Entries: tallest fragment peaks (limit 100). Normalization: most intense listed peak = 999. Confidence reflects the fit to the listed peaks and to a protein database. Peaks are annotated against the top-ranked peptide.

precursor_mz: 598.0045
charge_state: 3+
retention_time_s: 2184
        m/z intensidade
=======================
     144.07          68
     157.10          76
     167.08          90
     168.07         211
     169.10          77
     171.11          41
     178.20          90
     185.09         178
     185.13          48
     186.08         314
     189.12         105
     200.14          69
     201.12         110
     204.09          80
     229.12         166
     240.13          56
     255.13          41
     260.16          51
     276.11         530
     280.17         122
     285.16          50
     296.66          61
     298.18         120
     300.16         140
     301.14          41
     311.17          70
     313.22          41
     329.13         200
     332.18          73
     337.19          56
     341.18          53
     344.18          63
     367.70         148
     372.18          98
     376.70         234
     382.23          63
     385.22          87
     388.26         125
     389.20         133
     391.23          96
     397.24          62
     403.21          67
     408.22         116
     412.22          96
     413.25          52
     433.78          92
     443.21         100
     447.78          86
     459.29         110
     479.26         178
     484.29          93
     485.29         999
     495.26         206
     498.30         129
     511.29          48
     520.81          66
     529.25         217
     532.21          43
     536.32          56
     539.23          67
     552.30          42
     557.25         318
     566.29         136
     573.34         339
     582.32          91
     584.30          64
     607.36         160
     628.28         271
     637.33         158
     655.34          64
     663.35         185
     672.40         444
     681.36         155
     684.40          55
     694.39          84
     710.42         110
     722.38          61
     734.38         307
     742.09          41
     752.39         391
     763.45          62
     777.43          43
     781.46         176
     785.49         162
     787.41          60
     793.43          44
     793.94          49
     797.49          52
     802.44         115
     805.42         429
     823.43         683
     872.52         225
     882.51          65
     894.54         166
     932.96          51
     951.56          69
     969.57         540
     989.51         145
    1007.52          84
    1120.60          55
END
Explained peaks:
189.12 y2 +LG
260.16 y3 +A
388.26 y4 +K
459.29 y5 +A
573.34 y6 +N
672.40 y7 +V
785.49 y8 +I
872.52 y9 +S
969.57 y10 +P
485.29 y10++
520.81 y11++ +A
681.36 b7
341.18 b7++
752.39 b8 +A
376.70 b8++
823.43 b9 +A
412.22 b9++
1007.52 b11 +PS
1120.60 b12 +I
802.44 b17++
171.11 y2-H2O
951.56 y10-H2O
495.26 b5-H2O
296.66 b6-H2O++
663.35 b7-H2O
332.18 b7-H2O++
734.38 b8-H2O
367.70 b8-H2O++
805.42 b9-H2O
403.21 b9-H2O++
989.51 b11-H2O
793.43 b17-H2O++
157.10 internal PS-CO
167.08 internal PS-H2O
169.10 internal PA
185.09 internal PS
185.13 internal AL
200.14 internal AK
201.12 internal SI
240.13 internal APA
280.17 internal PSI-H2O
285.16 internal VNA
298.18 internal PSI
311.17 internal APAA
313.22 internal KAL
337.19 internal PAPA
385.22 internal NAKA
397.24 internal PSIV
408.22 internal PAPAA
413.25 internal VNAK
479.26 internal PAPAAA
511.29 internal PSIVN
582.32 internal PSIVNA
793.94 b17-H2O++ isotope
Best match: ESKPAPAAAPSIVNAKALG [0.99]
Theoretical neutral mass: 1790.9890 Da
Mass error: +1.5 ppm
Bonds covered: 11 of 18
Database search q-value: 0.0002

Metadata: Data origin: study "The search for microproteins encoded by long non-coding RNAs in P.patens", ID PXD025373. Species sampled: Physcomitrium patens. Sample conditions: material: gametophore; extract: endogenous peptides. Undigested sample; no protease applied. Acquired on Q Exactive HF with HCD.